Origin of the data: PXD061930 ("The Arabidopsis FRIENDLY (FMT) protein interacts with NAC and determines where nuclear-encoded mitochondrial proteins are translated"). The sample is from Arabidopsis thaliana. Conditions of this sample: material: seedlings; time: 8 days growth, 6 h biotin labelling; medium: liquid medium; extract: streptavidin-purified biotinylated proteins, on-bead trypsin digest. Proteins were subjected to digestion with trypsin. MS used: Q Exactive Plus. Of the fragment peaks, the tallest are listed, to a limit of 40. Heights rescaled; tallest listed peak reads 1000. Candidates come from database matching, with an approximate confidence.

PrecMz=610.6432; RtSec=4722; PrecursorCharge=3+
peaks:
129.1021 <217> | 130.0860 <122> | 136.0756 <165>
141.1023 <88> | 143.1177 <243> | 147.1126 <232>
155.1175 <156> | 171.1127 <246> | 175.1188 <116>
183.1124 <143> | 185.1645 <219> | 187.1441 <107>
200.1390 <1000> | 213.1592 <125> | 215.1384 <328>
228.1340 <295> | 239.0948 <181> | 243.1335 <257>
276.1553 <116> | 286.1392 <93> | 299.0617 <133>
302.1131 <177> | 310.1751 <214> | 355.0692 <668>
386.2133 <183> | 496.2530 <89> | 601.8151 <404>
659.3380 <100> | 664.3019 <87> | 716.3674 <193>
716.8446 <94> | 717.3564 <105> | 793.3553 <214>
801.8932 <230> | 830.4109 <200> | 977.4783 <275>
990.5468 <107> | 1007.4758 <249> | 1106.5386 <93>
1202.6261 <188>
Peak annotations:
147.1126 → y1 +K
276.1553 → y2 +E
990.5468 → y9
1202.6261 → y11 +PD
601.8151 → y11^2+
716.8446 → y13^2+ +DD
801.8932 → y15^2+ +GL
228.1340 → b2 +NI
129.1021 → y1-18
130.0860 → y1-17
200.1390 → a2
286.1392 → internal GLD
Peptide: NIGLDDPDTSEKGLVEK [fairly high, 90%]
Elemental formula: C77H128N20O31 | Theoretical neutral mass: 1828.9054 Da | Error: +1.3 ppm | Share of listed intensity explained: 37% | Backbone bonds with an ion: 6 of 16 | From protein: Acetyl-CoA carboxylase 1 (ACC1, Q38970) | Position in protein: 1113-1129 | Taxon: Arabidopsis thaliana | Measured neutral mass: 1828.908 Da | Residues whose order the peaks leave open: N1-I2, G3-L4, P7-D8, T9-V15